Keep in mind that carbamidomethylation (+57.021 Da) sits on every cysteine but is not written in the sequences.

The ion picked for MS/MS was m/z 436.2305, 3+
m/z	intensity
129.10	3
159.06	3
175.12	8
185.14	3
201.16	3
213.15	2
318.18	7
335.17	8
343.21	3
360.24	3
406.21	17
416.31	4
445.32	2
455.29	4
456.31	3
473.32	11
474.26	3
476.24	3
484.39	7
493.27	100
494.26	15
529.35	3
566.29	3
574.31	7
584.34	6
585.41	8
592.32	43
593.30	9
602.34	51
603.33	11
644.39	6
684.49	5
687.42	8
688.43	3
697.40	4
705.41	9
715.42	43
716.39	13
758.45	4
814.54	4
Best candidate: KGSSLEIVSACR, probability 0.99
Mods: only the fixed ones
Elemental formula: C53H95N17O19S
Monoisotopic mass: 1305.6711 Da
Share of listed intensity explained: 86%
Source protein: LINE-1 type transposase domain-containing protein 1 (L1TD1, Q5T7N2)
Observed mass: 1305.670 Da
Residues the ladder does not order: K1-S4
Interpreted peaks: y1+ 175.12; y2-NH3+ 318.18; y2+ 335.17; b4-NH3+ 343.21; b4+ 360.24; y3+ 406.21; a5+ 445.32; b5-H2O+ 455.29; b5+ 473.32; y4-NH3+ 476.24; y4+ 493.27; y4+ isotope 494.26; y5-H2O+ 574.31; b6-H2O+ 584.34; y5+ 592.32; y5+ isotope 593.30; b6+ 602.34; b6+ isotope 603.33; y6-H2O+ or a7+ 687.42; b7-H2O+ 697.40; y6+ 705.41; b7+ 715.42; b7+ isotope 716.39; b8+ 814.54

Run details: The sample derives from Homo sapiens. Enzyme: trypsin. MS instrument: Orbitrap Fusion Lumos | fragmentation: HCD. Low-resolution MS/MS; allow 0.5 m/z on fragment masses.